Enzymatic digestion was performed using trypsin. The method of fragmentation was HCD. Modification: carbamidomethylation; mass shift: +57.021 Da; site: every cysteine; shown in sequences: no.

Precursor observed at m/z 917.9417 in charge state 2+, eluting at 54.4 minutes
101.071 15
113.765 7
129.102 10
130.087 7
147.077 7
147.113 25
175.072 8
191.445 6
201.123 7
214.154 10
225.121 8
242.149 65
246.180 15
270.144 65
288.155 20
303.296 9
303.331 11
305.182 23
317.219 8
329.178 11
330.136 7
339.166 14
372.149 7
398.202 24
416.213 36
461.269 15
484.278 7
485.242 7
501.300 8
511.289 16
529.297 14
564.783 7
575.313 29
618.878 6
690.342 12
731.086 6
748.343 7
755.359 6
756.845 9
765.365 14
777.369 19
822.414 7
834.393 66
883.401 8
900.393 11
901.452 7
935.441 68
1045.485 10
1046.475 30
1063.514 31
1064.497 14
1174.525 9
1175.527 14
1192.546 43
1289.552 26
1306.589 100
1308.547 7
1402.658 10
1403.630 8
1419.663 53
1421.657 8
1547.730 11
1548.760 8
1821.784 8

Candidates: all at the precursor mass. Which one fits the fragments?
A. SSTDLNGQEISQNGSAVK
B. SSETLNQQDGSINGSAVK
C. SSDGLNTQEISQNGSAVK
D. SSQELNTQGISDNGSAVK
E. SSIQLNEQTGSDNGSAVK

E fits best.

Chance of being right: 99%
What each peak is: imm. Q (101.071) | y1-H2O (129.102) | y1-NH3 (130.087) | a2 (147.077) | y1 (147.113) | b2 (175.072) | internal SI (201.123) | internal IQ-CO (214.154) | internal IQ (242.149) | y2 (246.180) | b3-H2O (270.144) | b3 (288.155) | y3 (317.219) | internal NEQ (372.149) | b4-H2O (398.202) | b4 (416.213) | y5 (461.269) | a5 (501.300) | b5-H2O (511.289) | b5 (529.297) | y6 (575.313) | y7 (690.342) | b7-NH3 (755.359) | y15-H2O++ (765.365) | y8 (777.369) | y9 (834.393) | y10 (935.441) | y11-H2O (1045.485) | y11-NH3 (1046.475) | y11 (1063.514) | y12-H2O (1174.525) | y12-NH3 (1175.527) | y12 (1192.546) | y13-NH3 (1289.552) | y13 (1306.589) | y14-NH3 (1402.658) | y14 (1419.663) | y15 (1547.730)